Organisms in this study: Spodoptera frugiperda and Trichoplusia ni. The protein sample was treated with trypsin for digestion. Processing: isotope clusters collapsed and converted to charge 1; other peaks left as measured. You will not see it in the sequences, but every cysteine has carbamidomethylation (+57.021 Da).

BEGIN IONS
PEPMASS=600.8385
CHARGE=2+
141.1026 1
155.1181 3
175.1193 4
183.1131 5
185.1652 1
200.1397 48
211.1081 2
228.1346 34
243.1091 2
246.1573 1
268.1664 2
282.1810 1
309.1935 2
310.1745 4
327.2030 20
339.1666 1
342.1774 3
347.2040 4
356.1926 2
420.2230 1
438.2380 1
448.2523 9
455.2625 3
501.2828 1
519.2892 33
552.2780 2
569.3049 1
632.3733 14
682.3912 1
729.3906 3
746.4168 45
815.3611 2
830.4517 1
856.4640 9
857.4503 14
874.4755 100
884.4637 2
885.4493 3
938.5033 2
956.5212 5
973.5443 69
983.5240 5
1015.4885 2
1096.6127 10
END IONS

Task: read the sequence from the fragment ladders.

The precursor m/z of 600.8385 at charge 2+ translates to a neutral mass of 1199.662 Da.

y ions, from the C-terminus, starting at water plus a proton (19.018):
y1 175.1193: +156.1015 = R
y2 246.1573: +71.0380 = A
y3 347.2040: +101.0467 = T
y4 448.2523: +101.0483 = T
y5 519.2892: +71.0369 = A
y6 632.3733: +113.0841 = L/I
y7 746.4168: +114.0435 = N
y8 874.4755: +128.0587 = Q
y9 973.5443: +99.0688 = V
Spacing between the final y ion and MH+: 227.13 = a gap, perhaps A + R, or L/I + N, or Q + V

Starting from a proton (1.007), the b series reads from the N-terminus:
b2 228.1346: +227.1273 = a gap, perhaps A + R, or L/I + N, or Q + V
b3 327.2030: +99.0684 = V
b4 455.2625: +128.0595 = Q
b5 569.3049: +114.0424 = N
b6 682.3912: +113.0863 = L/I

That gives (227.1273 Da)VQNLATTAR; these steps do not settle the rest. Any L could be I.

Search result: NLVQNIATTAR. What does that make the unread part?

Gap 227.1273 -> NL (227.127)
Calculated mass 1199.662 Da; observed 1199.662 Da.

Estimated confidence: secure
Annotation: y8 = 874.4755, y9 = 973.5443, a2 = 200.1397, y7 = 746.4168, b2 = 228.1346, y5 = 519.2892, b3 = 327.2030, y8-NH3 = 857.4503, y6 = 632.3733, y4 = 448.2523, y8-H2O = 856.4640, y9-NH3 = 956.5212, y3 = 347.2040, b3-NH3 = 310.1745, y1 = 175.1193, internal VQN = 342.1774, y7-NH3 = 729.3906, b4 = 455.2625, internal QN = 243.1091, b2-NH3 = 211.1081, b3-H2O = 309.1935, b5-NH3 = 552.2780, b9-NH3 = 938.5033, internal QNI = 356.1926, b5 = 569.3049, y2 = 246.1573, b6 = 682.3912, y5-H2O = 501.2828, b4-NH3 = 438.2380